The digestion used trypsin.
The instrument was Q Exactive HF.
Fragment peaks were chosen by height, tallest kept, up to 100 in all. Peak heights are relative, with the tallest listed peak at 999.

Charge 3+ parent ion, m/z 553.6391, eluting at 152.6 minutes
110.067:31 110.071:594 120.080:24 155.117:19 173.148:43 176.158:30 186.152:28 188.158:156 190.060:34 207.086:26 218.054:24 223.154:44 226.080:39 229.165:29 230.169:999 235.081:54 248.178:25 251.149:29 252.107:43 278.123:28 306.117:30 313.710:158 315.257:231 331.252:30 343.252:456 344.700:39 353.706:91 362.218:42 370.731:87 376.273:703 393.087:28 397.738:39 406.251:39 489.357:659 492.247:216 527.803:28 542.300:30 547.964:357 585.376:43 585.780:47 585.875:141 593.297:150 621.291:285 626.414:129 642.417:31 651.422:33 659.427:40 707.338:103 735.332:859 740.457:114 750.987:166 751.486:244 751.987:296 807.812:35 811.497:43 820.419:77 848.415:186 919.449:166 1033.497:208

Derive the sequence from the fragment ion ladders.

Precursor at m/z 553.6391 and 3+, hence neutral mass 1657.895 Da.

y series, C-terminal residue first, counted from water plus a proton (19.018):
y1 376.273: +357.255 = K(+229.16)
y2 489.357: +113.084 = L/I
y3 626.414: +137.057 = H
y4 740.457: +114.043 = N
y5 811.497: +71.040 = A
Mass difference, last y ion to MH+: 847.41 = an open gap

b series, read from the N-terminus, beginning at a proton (1.007):
b1 343.252: +342.245 = L/I with the terminal +229.16
b2 492.247: +148.995 = C(+45.99)
b3 621.291: +129.044 = E
b4 735.332: +114.041 = N
b5 848.415: +113.083 = L/I
b6 919.449: +71.034 = A
b7 1033.497: +114.048 = N
Gap between the last b ion and the whole peptide (MH+, less water): 607.40 = an open gap

Record: peptide [TMT6plex]-LC[Methylthio]ENIANHLK[TMT6plex], matched; mass 1657.905 Da, calculated. The ladders do not distinguish L from I.

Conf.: 99%
Assignments:
| m/z | ion |
|---|---|
| 230.17 | cleaved tag |
| 735.33 | b(4) |
| 376.27 | y(1) |
| 489.36 | y(2) |
| 110.07 | Imm-H |
| 343.25 | b(1) |
| 547.96 | p-NH3³⁺ |
| 621.29 | b(3) |
| 315.26 | a(1) |
| 492.25 | b(2) |
| 1033.50 | b(7) |
| 848.42 | b(5) |
| 919.45 | b(6) |
| 313.71 | y(3)²⁺ |
| 593.30 | a(3) |
| 626.41 | y(3) |
| 740.46 | y(4) |
| 707.34 | a(4) |
| 370.73 | y(4)²⁺ |
| 820.42 | a(5) |
| 585.78 | b(8)²⁺ |
| 223.15 | internal-HL-CO |
| 252.11 | internal-NH |
| 811.50 | y(5) |
| 362.22 | y(4)-NH3²⁺ |
| 406.25 | y(5)²⁺ |
| 397.74 | y(5)-NH3²⁺ |
| 251.15 | internal-HL |
| 393.09 | internal-C[Methylthio]EN |